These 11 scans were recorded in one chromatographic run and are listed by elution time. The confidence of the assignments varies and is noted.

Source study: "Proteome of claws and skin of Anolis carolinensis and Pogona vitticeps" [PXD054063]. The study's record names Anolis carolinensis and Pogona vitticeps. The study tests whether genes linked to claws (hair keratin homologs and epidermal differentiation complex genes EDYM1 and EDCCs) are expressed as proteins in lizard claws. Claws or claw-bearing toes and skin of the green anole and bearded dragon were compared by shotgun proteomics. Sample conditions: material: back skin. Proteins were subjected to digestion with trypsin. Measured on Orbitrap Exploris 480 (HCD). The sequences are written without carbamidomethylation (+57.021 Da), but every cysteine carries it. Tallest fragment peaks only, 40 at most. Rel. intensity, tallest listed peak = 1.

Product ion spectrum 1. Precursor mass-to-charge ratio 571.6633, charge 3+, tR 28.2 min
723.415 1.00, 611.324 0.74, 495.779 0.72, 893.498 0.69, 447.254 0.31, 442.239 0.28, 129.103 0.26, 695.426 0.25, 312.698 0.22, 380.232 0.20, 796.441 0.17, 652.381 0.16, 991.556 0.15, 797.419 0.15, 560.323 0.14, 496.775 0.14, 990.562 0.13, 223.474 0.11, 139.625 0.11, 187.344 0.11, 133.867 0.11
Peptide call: VARDPIAPPGKPQNPR
Confidence: good
Alternative assignments: none
PTMs: none | Theoretical neutral mass: 1711.9482 Da | Protein match: Titin (TTN, A0ABM5EUM0)
What each peak is: internal PPGK at 380.23 | b4 at 442.24 | y8(2+) at 447.25 | y9(2+) at 495.78 | y5 at 611.32 | b6 at 652.38 | a7 at 695.43 | b7 at 723.42 | y7 at 796.44 | y8 at 893.50 | y9 at 990.56

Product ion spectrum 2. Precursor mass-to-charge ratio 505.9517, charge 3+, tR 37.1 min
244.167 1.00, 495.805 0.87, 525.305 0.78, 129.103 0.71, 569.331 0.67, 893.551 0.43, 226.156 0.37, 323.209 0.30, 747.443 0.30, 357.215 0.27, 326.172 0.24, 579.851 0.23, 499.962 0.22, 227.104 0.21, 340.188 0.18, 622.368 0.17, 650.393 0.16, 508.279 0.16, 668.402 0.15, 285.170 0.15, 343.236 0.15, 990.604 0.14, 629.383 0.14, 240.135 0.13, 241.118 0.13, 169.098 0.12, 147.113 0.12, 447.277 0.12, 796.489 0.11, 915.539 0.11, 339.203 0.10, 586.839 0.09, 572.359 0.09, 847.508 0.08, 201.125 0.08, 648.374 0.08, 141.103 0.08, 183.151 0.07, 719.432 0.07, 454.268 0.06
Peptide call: EPEPPAPKVPEVPK isolated at M+2
Confidence: good
Alternative assignments: EPEPAPPKVPEVPK isolated at M+2, speculative
PTMs: none | Theoretical neutral mass: 1512.8188 Da | Protein match: Titin (TTN, A0ABM5EUM0)
What each peak is for the first candidate: y1-H2O at 129.10 | y1 at 147.11 | y2-H2O at 226.16 | b2 at 227.10 | y2 at 244.17 | y5(2+) at 285.17 | internal VPE at 326.17 | y3 at 343.24 | y8(2+) at 447.28 | y4-H2O at 454.27 | y5 at 569.33 | y11(2+) at 579.85 | y6-H2O at 650.39 | y6 at 668.40 | y7 at 796.49 | y8 at 893.55

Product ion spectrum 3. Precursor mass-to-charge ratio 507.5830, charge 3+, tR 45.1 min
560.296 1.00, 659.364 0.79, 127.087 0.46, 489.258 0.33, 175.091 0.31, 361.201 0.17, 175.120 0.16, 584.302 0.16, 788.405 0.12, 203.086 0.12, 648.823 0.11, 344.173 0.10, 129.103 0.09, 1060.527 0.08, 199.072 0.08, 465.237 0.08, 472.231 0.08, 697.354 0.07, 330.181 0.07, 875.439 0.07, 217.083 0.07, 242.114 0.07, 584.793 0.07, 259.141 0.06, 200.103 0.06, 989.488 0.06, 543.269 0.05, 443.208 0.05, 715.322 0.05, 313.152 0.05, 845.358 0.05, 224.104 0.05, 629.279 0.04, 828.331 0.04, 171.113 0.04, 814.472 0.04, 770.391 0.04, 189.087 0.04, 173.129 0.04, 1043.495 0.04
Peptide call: AMSK[Carbamyl]ANSEVAQWR
Confidence: good
Alternative assignments: none
PTMs: carbamylation on K4 | Theoretical neutral mass: 1519.7202 Da
What each peak is: internal VA at 171.11 | a2 at 175.09 | y1 at 175.12 | internal SE-CO at 189.09 | internal SE-H2O at 199.07 | internal AQ at 200.10 | b2 at 203.09 | internal SE at 217.08 | internal SK[Carbamyl] at 259.14 | internal SK[Carbamyl]A at 330.18 | y2-NH3 at 344.17 | y2 at 361.20 | b4-H2O at 443.21 | y3-NH3 at 472.23 | y3 at 489.26 | y4-NH3 at 543.27 | y4 at 560.30 | b6-NH3 at 629.28 | y5 at 659.36 | b7-H2O at 715.32 | y6-H2O at 770.39 | y6 at 788.41 | y7 at 875.44 | y8 at 989.49 | y9-NH3 at 1043.50 | y9 at 1060.53

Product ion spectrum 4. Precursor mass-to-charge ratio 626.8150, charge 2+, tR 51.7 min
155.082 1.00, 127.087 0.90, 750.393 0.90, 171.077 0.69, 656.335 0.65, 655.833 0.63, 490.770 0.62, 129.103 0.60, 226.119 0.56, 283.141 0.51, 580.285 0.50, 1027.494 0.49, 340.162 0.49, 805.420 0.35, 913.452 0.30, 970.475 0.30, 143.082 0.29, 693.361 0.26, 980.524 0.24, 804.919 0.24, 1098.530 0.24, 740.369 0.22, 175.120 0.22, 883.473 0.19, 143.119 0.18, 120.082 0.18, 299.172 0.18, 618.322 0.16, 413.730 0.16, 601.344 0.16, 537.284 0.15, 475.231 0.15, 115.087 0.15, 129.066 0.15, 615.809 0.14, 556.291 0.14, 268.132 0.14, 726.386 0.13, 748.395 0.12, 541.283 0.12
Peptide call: [Delta:H(2)C(2)]-AGAGGYGLGGFGSR
Confidence: good
Alternative assignments: none
PTMs: an acetaldehyde adduct on the N-terminus | Theoretical neutral mass: 1251.5996 Da | Protein match: Keratin, type II cytoskeletal 6A-like (LOC110090296, A0A6J0VBD4)
What each peak is: immonium F at 120.08 | a2 at 127.09 | internal GA at 129.07 | b2 at 155.08 | y1 at 175.12 | b3 at 226.12 | b4 at 283.14 | b5 at 340.16 | y6 at 580.29 | y7 at 693.36 | y8 at 750.39 | y9 at 913.45 | y10 at 970.48 | y11 at 1027.49 | y12 at 1098.53

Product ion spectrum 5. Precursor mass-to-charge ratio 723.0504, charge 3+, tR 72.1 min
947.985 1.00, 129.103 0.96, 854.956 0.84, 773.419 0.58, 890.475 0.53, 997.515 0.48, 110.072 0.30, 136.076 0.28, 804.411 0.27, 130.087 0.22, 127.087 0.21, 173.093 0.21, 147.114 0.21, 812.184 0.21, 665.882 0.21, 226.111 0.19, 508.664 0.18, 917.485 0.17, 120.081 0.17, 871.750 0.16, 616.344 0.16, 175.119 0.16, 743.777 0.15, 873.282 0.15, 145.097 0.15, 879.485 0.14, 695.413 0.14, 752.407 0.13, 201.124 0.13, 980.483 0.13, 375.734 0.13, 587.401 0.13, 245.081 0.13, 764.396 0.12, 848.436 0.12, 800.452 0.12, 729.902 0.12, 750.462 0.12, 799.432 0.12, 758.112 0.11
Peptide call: ATVDAYSQVANRDLLSSISR isolated at M+1
Confidence: good
Alternative assignments: none
PTMs: none | Theoretical neutral mass: 2165.1077 Da | Protein match: Annexin (ANXA7, A0A6J0TH16)
What each peak is: immonium Y at 136.08 | a2 at 145.10 | b2 at 173.09 | y1 at 175.12 | internal TV at 201.12 | y11(2+) at 616.34 | y12(2+) at 665.88 | y13(2+) at 729.90 | y14(2+) at 773.42 | y15(2+) at 854.96 | y16(2+) at 890.48 | y17(2+) at 947.99 | y18(2+) at 997.52

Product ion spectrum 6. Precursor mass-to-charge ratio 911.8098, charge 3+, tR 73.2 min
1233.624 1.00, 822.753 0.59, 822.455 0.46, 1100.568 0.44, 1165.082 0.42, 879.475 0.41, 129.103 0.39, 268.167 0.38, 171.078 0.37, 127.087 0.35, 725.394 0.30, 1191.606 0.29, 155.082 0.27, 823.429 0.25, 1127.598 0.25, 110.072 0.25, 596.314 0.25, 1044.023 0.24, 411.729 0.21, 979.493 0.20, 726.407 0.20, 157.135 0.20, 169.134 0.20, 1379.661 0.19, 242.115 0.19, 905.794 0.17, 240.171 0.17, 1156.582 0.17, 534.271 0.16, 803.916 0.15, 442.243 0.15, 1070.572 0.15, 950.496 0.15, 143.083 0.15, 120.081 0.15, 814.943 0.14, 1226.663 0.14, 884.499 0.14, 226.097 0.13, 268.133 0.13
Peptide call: [Delta:H(2)C(2)]-IQHELEEAEERADIAESQVNKLR
Confidence: speculative
Alternative assignments: NLRVTDETTDSFKVGWSAAPGNVLR, speculative
What each peak is for the first candidate: immonium H at 110.07 | a2 at 240.17 | b2 at 268.17 | b4 at 534.27 | y14(2+) at 814.94 | y21(3+) at 822.75 | y15(2+) at 879.48 | precursor-H2O(3+) at 905.79 | y17(2+) at 979.49 | y18(2+) at 1044.02 | y19(2+) at 1100.57 | y20-NH3(2+) at 1156.58 | y20(2+) at 1165.08 | y21(2+) at 1233.62

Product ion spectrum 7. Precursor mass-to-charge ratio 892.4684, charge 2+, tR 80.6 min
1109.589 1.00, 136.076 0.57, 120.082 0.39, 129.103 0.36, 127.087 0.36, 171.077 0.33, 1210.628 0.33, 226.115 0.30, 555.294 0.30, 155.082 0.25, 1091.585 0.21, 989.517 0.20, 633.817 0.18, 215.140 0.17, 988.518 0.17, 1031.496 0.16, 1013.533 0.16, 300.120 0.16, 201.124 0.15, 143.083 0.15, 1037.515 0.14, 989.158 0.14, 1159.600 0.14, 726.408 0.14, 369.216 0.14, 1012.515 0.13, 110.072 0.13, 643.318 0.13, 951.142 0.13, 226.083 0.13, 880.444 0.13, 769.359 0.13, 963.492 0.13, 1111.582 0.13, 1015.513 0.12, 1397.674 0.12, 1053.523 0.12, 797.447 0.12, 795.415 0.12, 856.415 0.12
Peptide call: ATLTWTPPIEDGGSPIK isolated at M+1
Confidence: tentative
Alternative assignments: none
What each peak is: y1-H2O at 129.10 | b2-H2O at 155.08 | b4-H2O at 369.22 | y11(2+) at 555.29 | y10 at 1012.52 | y11-H2O at 1091.59 | y11 at 1109.59 | y12 at 1210.63

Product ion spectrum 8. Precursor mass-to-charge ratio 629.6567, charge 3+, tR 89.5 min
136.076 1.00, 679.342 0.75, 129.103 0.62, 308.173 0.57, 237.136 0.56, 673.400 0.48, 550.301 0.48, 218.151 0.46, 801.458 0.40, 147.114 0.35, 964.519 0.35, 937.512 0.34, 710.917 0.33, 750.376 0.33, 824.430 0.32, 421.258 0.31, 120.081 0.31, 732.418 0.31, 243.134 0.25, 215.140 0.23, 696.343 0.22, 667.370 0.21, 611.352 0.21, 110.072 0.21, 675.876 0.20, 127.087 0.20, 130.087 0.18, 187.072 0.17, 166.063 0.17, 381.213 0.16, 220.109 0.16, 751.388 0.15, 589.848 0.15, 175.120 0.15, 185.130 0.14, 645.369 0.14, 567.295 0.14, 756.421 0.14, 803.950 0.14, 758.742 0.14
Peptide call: FQDGDFVLYQSNAILR isolated at M+1
Confidence: good
Alternative assignments: none
PTMs: none | Theoretical neutral mass: 1884.9370 Da | Protein match: Glutathione S-transferase (GSTP1, A0A6J0TKK6)
What each peak is: immonium F at 120.08 | immonium Y at 136.08 | y1 at 175.12 | y6 at 673.40 | y7 at 801.46 | y8 at 964.52

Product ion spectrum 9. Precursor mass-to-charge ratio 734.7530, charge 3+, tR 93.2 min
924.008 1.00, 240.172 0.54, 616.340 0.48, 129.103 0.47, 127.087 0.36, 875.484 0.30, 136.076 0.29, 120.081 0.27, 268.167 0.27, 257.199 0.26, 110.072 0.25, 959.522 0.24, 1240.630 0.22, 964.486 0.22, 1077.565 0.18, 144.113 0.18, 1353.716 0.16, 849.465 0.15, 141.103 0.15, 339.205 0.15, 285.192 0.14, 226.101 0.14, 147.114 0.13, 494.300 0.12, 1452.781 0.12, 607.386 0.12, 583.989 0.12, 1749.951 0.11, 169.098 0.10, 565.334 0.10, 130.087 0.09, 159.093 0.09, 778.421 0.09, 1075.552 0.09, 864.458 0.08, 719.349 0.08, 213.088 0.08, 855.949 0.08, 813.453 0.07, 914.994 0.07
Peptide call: K[Carbamyl]IAPPSLVLYIDAGKDTMVK
Confidence: good
Alternative assignments: none
PTMs: carbamylation on K1 | Theoretical neutral mass: 2201.2130 Da | Protein match: Adenylate kinase isoenzyme 1 (AK1, A0A6J0TPN0)
What each peak is: y1-H2O at 129.10 | y1-NH3 at 130.09 | immonium Y at 136.08 | internal AP-CO at 141.10 | a1 at 144.11 | y1 at 147.11 | internal AP at 169.10 | a2 at 257.20 | b2-NH3 at 268.17 | b2 at 285.19 | b3-NH3 at 339.21 | internal PPSLV at 494.30 | internal PPSLVL at 607.39 | y17(3+) at 616.34 | y7 at 778.42 | y8 at 849.47 | y16(2+) at 875.48 | y17-H2O(2+) at 914.99 | y17(2+) at 924.01 | y18(2+) at 959.52 | y9 at 964.49 | y10 at 1077.57 | y11 at 1240.63 | y12 at 1353.72 | y13 at 1452.78 | y16 at 1749.95

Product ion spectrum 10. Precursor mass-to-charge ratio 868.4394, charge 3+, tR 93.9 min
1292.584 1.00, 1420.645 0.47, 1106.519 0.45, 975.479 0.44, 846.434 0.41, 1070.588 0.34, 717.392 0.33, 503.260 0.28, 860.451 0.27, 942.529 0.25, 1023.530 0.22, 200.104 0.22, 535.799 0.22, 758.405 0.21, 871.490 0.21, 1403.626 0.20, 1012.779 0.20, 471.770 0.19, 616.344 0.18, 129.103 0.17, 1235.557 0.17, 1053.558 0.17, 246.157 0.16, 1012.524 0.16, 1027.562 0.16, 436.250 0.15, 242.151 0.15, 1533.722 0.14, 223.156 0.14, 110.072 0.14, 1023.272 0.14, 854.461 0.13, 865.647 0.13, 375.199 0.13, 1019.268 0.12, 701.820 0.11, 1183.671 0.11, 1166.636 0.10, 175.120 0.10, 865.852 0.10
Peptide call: KK[Carbamyl]LETDIAQIQGEMEETIQEAR
Confidence: good
Alternative assignments: none
PTMs: carbamylation on K2 | Theoretical neutral mass: 2602.2908 Da
What each peak is: y1 at 175.12 | internal AQ at 200.10 | internal QI at 242.15 | y2 at 246.16 | y3 at 375.20 | b7(2+) at 436.25 | b8(2+) at 471.77 | y4 at 503.26 | b9(2+) at 535.80 | y5 at 616.34 | y12-H2O(2+) at 701.82 | y6 at 717.39 | b6 at 758.41 | y7 at 846.43 | b7-NH3 at 854.46 | b7 at 871.49 | b8 at 942.53 | y8 at 975.48 | b9-NH3 at 1053.56 | b9 at 1070.59 | y9 at 1106.52 | b10-NH3 at 1166.64 | b10 at 1183.67 | y10 at 1235.56 | y11 at 1292.58 | y12-NH3 at 1403.63 | y12 at 1420.65 | y13 at 1533.72

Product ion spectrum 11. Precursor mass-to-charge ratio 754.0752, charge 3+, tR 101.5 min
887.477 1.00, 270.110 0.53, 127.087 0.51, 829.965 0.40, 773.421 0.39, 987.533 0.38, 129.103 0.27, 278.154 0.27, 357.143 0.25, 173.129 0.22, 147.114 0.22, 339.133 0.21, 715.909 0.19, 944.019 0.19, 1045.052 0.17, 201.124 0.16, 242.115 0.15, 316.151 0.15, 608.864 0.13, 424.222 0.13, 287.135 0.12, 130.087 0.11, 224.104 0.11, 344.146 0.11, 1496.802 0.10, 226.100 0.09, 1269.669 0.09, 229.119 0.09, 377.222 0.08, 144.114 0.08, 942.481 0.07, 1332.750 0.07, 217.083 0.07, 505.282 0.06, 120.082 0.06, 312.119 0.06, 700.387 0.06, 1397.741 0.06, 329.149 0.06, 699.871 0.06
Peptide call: K[Carbamyl]DSIDIDVDTIDRIIQVMK
Confidence: good
Alternative assignments: none
PTMs: carbamylation on K1 | Theoretical neutral mass: 2259.1780 Da | Protein match: Collagen alpha-2(VI) chain isoform X1 (COL6A2, A0A6J0VF06)
What each peak is: y1-H2O at 129.10 | y1-NH3 at 130.09 | a1 at 144.11 | y1 at 147.11 | internal SI-CO at 173.13 | internal SI at 201.12 | internal DT at 217.08 | internal ID at 229.12 | b2-NH3 at 270.11 | y2 at 278.15 | b2 at 287.14 | internal DSI at 316.15 | internal DID at 344.15 | b3-NH3 at 357.14 | y3 at 377.22 | y4 at 505.28 | y10(2+) at 608.86 | y12(2+) at 715.91 | y13(2+) at 773.42 | y14(2+) at 829.97 | y15(2+) at 887.48 | b16(2+) at 942.48 | y16(2+) at 944.02 | y17(2+) at 987.53 | y18(2+) at 1045.05